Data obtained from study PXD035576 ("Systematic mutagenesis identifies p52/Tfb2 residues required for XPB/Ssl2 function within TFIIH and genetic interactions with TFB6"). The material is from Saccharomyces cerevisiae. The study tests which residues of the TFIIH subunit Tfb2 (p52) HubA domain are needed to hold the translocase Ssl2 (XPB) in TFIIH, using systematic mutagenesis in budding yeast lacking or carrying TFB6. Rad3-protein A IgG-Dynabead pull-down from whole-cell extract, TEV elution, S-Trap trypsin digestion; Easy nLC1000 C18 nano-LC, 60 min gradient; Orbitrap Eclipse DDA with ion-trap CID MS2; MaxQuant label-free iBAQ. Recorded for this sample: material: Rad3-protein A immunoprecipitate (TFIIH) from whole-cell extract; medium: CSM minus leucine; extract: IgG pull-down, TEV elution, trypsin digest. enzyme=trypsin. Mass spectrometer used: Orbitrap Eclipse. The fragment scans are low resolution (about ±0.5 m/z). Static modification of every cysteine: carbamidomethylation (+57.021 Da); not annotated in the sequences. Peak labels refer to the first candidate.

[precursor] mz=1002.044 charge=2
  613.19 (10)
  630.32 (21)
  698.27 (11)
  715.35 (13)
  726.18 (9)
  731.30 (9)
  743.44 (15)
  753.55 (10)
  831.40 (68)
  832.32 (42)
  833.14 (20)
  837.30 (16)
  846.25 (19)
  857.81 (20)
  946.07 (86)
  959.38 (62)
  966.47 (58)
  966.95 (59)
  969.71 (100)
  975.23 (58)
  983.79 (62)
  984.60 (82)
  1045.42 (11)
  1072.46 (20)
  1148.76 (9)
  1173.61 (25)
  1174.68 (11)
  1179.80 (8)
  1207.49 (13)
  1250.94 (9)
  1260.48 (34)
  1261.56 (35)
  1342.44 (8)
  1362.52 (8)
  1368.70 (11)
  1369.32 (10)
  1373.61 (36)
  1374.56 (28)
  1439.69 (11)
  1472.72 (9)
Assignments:
y8 831.40
y9 +K 959.38
y10 +I 1072.46
y11 +T 1173.61
y12 +S 1260.48
y13 +L 1373.61
y14 +V 1472.72
b6 630.32
b7 +L 743.44
b13 1368.70
b14 +A 1439.69
b6-NH3 613.19
b7-NH3 726.18
a7 715.35
y8 M+1 832.32
y11 M+1 1174.68
y13 M+1 1374.56
Best candidate: VGPYNVLSTIKPVASSENK
Estimated confidence: 0.99
Modifications: none
Theoretical neutral mass: 2002.0735 Da
Observed mass: 2002.073 Da
Order taken from the database: V1-N5, P12-V13, S15-K19